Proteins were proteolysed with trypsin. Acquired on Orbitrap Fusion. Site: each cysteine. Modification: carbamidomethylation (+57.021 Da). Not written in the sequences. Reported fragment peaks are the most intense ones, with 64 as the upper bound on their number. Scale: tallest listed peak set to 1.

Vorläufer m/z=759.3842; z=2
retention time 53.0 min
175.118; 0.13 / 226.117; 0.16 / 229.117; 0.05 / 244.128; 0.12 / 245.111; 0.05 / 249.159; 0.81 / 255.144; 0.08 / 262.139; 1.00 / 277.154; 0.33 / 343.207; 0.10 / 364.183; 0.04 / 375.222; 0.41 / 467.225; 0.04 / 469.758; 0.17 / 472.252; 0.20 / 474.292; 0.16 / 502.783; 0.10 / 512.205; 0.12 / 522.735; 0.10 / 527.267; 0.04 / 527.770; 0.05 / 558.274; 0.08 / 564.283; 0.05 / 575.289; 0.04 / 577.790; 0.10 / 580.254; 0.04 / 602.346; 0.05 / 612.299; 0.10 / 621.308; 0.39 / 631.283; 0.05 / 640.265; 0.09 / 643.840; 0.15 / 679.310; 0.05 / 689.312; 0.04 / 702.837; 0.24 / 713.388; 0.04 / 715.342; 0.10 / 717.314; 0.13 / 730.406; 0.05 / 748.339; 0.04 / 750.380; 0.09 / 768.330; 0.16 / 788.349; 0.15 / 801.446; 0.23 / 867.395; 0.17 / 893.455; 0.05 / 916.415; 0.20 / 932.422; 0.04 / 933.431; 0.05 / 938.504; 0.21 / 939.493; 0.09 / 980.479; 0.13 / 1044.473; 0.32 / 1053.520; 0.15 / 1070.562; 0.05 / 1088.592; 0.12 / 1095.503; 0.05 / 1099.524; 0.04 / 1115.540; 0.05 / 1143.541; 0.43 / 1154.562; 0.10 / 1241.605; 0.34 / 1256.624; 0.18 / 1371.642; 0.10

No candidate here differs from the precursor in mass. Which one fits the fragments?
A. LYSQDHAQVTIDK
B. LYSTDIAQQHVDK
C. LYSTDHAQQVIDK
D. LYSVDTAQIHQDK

C: LYSTDHAQQVIDK.

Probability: 0.99
Assignments:
- 262.139: y2
- 375.222: y3
- 474.292: y4
- 602.346: y5
- 730.406: y6
- 801.446: y7
- 938.504: y8
- 469.758: y8 2+
- 1053.520: y9
- 527.267: y9 2+
- 1154.562: y10
- 577.790: y10 2+
- 1241.605: y11
- 621.308: y11 2+
- 702.837: y12 2+
- 277.154: b2
- 364.183: b3
- 580.254: b5
- 717.314: b6
- 788.349: b7
- 916.415: b8
- 1044.473: b9
- 522.735: b9 2+
- 1143.541: b10
- 1256.624: b11
- 1371.642: b12
- 244.128: y2-H2O
- 245.111: y2-NH3
- 713.388: y6-NH3
- 612.299: y11-H2O 2+
- 249.159: a2
- 1115.540: a10
- 750.380: p-H2O 2+
- 229.117: internal ID
- 527.770: y9 2+ isotope